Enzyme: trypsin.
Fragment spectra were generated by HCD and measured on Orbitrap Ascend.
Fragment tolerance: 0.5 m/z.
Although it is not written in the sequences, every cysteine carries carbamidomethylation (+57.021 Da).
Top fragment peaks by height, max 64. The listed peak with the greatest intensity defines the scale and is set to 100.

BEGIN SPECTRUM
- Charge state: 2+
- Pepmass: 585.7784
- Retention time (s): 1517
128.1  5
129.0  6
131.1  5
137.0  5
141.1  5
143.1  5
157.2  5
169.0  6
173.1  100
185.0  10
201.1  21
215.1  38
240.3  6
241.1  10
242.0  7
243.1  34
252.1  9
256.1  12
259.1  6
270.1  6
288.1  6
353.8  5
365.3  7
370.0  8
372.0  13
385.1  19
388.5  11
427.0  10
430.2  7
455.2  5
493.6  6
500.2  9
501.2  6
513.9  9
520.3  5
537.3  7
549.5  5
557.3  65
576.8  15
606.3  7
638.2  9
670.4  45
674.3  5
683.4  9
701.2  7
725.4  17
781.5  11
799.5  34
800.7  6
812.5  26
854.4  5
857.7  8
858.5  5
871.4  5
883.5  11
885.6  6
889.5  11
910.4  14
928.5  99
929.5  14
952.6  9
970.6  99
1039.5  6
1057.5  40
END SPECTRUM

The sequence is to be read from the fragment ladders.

Precursor m/z 585.7784, charge 2+, neutral mass 1169.542 Da.

We read the y series from the C-terminus, starting from water plus a proton (19.018):
y(n) 185.0: +166.0 = a gap, not read here
y(n) 256.1: +71.1 = A
y(n) 385.1: +129.0 = E
y(n) 500.2: +115.1 = D
y(n) 557.3: +57.1 = G
y(n) 670.4: +113.1 = L/I
y(n) 799.5: +129.1 = E
y(n) 928.5: +129.0 = E
y(n) 1057.5: +129.0 = E
Gap from the last y ion to MH+: 113.0 = L/I

b series read N-terminus first; origin at a proton (1.007):
b2 243.1: +242.1 = possibly E + L/I, or K/Q + N
b3 372.0: +128.9 = E

The steps fix LEEELGDEA<gap 166.0>, where a mass stands for residues that they leave open. L stands for leucine or isoleucine, which have the same mass.

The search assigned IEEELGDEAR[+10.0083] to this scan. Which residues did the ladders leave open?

166.0 Da is R[+10.0083], whose residues add up to 166.109.
Total: 1169.544 Da calculated, 1169.542 Da from the precursor.

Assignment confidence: near certain, 99%
Peak labels:
- 928.5: y8+
- 557.3: y5+
- 670.4: y6+
- 1057.5: y9+
- 215.1: a2+
- 243.1: b2+
- 799.5: y7+
- 385.1: y3+
- 576.8: precursor-H2O++
- 929.5: y8+ iso1
- 910.4: y8-H2O+
- 372.0: b3+
- 256.1: y2+
- 781.5: y7-H2O+
- 185.0: y1+
- 500.2: y4+
- 1039.5: y9-H2O+